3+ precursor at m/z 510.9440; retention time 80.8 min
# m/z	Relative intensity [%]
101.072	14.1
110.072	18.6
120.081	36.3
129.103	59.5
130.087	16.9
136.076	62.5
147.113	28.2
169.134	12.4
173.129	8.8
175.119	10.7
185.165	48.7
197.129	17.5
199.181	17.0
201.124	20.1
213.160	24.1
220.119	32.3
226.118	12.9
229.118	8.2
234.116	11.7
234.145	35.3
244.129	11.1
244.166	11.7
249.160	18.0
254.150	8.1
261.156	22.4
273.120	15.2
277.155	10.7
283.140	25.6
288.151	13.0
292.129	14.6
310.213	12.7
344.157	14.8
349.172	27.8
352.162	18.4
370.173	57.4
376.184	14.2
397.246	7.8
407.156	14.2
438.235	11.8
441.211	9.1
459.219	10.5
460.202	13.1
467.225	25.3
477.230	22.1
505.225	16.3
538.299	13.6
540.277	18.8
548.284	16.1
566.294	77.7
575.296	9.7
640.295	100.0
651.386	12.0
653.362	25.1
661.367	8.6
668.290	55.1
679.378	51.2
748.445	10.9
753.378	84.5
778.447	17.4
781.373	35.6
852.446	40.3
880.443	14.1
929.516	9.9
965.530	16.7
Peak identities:
y1 147.113
y2 234.145
y3 349.172
y4 477.230
y5 640.295
y6 753.378
y7 852.446
y8 965.530
b3 283.140
b4 370.173
b5 467.225
b6 566.294
b7 679.378
b8 778.447
y1-H2O 129.103
y1-NH3 130.087
y4-H2O 459.219
y4-NH3 460.202
b4-H2O 352.162
b6-H2O 548.284
b7-H2O 661.367
a6 538.299
a7 651.386
int. PV-CO 169.134
int. VL-CO 185.165
int. PV 197.129
int. VL 213.160
int. IY-CO 249.160
int. GQS 273.120
int. IY 277.155
int. YQ 292.129
int. PVL 310.213
int. SPVL 397.246
int. YQD 407.156
immonium Q 101.072
immonium Y 136.076
Proposed peptide: PGQSPVLVIYQDSK [99%]
Intensity explained: 68% | Bonds covered: 11 of 13 | Protein match: Immunoglobulin lambda variable 3-1 (IGLV3-1, P01715) | Protein's organism: Homo sapiens | Order not shown by the fragments: P1-Q3

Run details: Source organism: Homo sapiens. Experimental condition: material: saliva; clinical group: healthy; fraction: 2. The enzyme used for digestion was trypsin. Fragmentation used: HCD.